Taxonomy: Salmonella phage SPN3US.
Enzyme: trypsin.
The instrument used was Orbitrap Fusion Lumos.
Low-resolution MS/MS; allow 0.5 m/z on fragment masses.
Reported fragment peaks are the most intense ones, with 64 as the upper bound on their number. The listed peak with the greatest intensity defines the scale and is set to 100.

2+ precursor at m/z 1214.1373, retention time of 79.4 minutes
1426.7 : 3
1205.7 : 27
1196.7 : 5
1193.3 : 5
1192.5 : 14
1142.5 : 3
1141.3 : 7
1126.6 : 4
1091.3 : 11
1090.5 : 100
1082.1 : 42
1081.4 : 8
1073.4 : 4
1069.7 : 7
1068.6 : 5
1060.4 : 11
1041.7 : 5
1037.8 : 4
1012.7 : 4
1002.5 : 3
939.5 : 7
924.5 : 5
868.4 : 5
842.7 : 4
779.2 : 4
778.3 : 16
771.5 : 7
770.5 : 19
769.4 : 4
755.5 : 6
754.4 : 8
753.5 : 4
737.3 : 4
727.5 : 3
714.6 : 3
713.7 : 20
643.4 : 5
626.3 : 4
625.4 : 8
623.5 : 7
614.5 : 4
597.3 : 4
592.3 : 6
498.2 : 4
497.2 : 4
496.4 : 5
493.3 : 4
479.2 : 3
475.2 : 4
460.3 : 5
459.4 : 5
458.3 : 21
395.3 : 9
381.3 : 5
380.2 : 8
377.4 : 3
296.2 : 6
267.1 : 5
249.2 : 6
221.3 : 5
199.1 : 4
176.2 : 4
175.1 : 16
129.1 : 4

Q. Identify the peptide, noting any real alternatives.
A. FTPPTVTEEGIIWGEGVRPVSR
Posterior probability: 99%
Not ruled out: nothing close

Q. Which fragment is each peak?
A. 175.1: y1 | 221.3: a2 | 249.2: b2 | 458.3: y4 | 459.4: y4 iso1 | 597.3: y5-NH3 | 614.5: y5 | 625.4: b6-H2O | 643.4: b6 | 713.7: y13++ | 753.5: y7-NH3 | 770.5: y7 | 771.5: y7 iso1 | 778.3: y14++ | 939.5: y9-NH3 | 1002.5: b9 | 1081.4: y20-H2O++ | 1090.5: y20++ | 1142.5: y10

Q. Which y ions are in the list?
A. y1, y4, y5, y7, y10, y13, y14 and y20.

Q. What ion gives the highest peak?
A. The peak at m/z 1090.5 comes from y20++, that is, the last 20 residues (PPTVTEEGIIWGEGVRPVSR), charge 2+.

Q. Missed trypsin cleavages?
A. Missed cleavages: none.